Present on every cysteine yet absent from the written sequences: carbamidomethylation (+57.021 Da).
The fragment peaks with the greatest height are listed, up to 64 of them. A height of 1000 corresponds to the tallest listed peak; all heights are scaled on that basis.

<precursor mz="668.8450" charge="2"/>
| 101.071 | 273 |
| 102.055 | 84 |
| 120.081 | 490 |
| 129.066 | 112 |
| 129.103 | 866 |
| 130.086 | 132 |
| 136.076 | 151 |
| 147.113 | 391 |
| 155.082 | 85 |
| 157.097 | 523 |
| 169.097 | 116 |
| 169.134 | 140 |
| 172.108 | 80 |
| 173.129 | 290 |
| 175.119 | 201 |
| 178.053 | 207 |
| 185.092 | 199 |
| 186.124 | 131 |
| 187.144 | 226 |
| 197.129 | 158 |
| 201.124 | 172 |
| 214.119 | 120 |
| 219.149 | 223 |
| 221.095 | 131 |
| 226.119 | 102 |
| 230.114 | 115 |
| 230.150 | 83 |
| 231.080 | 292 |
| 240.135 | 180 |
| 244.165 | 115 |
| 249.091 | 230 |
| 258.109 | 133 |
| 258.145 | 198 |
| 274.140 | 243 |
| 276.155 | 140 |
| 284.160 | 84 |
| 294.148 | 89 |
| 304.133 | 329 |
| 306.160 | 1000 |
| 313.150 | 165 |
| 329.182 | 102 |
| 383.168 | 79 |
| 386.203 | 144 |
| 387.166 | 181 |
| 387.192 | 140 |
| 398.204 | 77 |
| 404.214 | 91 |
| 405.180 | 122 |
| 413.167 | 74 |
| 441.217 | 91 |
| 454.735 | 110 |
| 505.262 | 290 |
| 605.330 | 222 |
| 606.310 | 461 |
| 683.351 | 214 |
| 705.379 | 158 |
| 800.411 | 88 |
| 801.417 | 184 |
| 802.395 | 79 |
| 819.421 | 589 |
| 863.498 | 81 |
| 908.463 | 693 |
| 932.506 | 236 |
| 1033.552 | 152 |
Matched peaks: imm(Q) 101.071; imm(E) 102.055; a2 129.103; y1-NH3 130.086; y1 147.113; b2 157.097; b3-CH4SO 240.135; y2-H2O 258.145; y2 276.155; b3 304.133; internal-TIN 329.182; y3-H2O 386.203; b4-H2O 387.166; y3-NH3 387.192; y3 404.214; b4 405.180; y4 505.262; y5 606.310; y6 705.379; y7-H2O 801.417; y7-NH3 802.395; y7 819.421; y8 932.506; y9 1033.552
Leading candidate: GVM[Oxidation]TINVTTQEK
Certainty: 99%
Modifications: oxidation on M3
Theoretical neutral mass: 1335.6704 Da
Error: +3.8 ppm
Share of listed intensity explained: 44%
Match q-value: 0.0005
Observed mass: 1335.675 Da
Order taken from the database: G1-V2

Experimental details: Conditions of this sample: organism: Montipora capitata; material: coral tissue and skeletal matrix. The digesting enzyme was trypsin. Data were collected with HCD fragmentation on Q Exactive.